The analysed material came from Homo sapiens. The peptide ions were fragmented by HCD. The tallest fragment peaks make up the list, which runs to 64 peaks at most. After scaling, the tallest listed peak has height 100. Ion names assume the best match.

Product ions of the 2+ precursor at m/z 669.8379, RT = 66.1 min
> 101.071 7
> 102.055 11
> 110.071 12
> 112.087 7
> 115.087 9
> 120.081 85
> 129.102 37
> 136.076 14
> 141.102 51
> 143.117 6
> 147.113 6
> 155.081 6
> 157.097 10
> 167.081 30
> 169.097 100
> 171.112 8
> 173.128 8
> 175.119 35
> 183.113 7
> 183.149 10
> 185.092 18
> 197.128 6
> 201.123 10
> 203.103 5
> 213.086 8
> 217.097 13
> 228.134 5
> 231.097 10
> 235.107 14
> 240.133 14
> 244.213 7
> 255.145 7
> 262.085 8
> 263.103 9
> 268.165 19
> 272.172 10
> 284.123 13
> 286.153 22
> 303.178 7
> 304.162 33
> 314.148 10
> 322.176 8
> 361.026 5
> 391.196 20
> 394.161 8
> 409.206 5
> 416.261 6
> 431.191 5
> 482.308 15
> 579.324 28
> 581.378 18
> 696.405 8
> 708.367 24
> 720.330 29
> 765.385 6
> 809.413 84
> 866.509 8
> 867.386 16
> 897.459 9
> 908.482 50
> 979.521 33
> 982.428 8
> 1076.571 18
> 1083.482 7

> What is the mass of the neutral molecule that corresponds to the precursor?
1337.661 Da, obtained as 2 × (m/z − 1.00728).

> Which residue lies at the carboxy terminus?
R, arginine.

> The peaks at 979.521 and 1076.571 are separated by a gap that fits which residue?
Between the peaks lies a gap of 97.050, matching proline (P), for which the residue mass is 97.053.

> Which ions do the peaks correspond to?
mz,ion
175.12,y1 +R
303.18,y2 +Q
416.26,y3 +I
579.32,y4 +Y
708.37,y5 +E
809.41,y6 +T
908.48,y7 +V
979.52,y8 +A
1076.57,y9 +P
263.10,b2 +FD
431.19,b4 +PA
286.15,y2-17
235.11,a2
268.17,int PAV
284.12,int DPA
394.16,int TEY
101.07,immonium Q
102.06,immonium E
112.09,immonium R-17
120.08,immonium F
136.08,immonium Y

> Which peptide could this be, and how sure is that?
FDPAVTEYIQR
Certainty: 0.99
Also possible: -

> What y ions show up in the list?
y1, y2, y3, y4, y5, y6, y7, y8 and y9.

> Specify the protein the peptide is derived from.
Fructose-1,6-bisphosphatase 1 (FBP1, P09467), residues 220 to 230.

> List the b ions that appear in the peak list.
b2 and b4.